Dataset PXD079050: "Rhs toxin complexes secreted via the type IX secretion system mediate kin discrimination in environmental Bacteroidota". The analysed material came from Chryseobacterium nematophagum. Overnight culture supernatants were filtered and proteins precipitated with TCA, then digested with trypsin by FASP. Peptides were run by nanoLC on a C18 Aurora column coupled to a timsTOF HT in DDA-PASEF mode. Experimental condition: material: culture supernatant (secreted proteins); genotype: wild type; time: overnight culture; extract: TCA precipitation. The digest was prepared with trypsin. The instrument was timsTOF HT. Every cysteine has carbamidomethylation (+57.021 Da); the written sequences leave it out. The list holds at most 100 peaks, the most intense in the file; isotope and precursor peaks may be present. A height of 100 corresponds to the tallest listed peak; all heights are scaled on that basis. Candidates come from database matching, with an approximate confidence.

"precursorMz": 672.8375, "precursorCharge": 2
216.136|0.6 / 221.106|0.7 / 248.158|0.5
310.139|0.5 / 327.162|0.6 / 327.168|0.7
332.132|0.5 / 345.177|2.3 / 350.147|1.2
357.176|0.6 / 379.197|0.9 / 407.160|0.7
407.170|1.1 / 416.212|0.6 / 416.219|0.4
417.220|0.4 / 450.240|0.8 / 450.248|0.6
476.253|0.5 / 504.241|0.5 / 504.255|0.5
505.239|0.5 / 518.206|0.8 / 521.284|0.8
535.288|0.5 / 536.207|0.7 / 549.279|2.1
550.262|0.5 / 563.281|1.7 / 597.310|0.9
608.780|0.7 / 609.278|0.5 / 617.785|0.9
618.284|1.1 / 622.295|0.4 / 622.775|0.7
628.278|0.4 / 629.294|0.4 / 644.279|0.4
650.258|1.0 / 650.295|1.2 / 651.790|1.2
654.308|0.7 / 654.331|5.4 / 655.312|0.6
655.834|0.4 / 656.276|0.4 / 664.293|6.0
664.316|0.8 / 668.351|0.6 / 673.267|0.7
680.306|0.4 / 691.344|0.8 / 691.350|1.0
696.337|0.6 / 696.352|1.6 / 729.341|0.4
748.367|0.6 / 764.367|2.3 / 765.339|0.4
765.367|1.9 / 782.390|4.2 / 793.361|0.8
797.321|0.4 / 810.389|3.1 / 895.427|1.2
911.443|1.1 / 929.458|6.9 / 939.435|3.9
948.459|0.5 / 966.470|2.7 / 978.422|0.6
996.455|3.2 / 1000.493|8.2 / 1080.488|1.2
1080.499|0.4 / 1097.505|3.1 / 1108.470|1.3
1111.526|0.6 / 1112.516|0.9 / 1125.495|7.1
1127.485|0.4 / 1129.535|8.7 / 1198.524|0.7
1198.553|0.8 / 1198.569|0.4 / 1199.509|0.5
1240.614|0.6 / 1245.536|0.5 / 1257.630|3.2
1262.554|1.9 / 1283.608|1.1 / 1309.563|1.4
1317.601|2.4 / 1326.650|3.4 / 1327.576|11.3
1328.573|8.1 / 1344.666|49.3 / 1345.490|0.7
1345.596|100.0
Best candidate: SKEAFQGFAMTK (99%)
PTMs: none | Chemical formula: C60H93N15O18S | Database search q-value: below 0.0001 | Residues the ladder does not order: none
Annotated peaks:
ion	m/z
precursor	1344.666
y10	1129.535
y9	1000.493
y8	929.458
y6	654.331
y7	782.390
y11	1257.630
b10	1097.505
b9	966.470
y7-H2O	764.367
b3	345.177
y7-H2O isotope	765.367
b5	563.281
b10-NH3	1080.488
b8	895.427
y8-H2O	911.443
b6	691.350
y10-NH3	1112.516
y5	597.310
y3	379.197
precursor-NH3(2+)	664.316
y4	450.240
b11	1198.553
b3-H2O	327.168
b4	416.212
y11-NH3	1240.614
b2	216.136
b7	748.367
y10-H2O	1111.526
a5	535.288
internal KEAF	476.253
b9-H2O	948.459
y2	248.158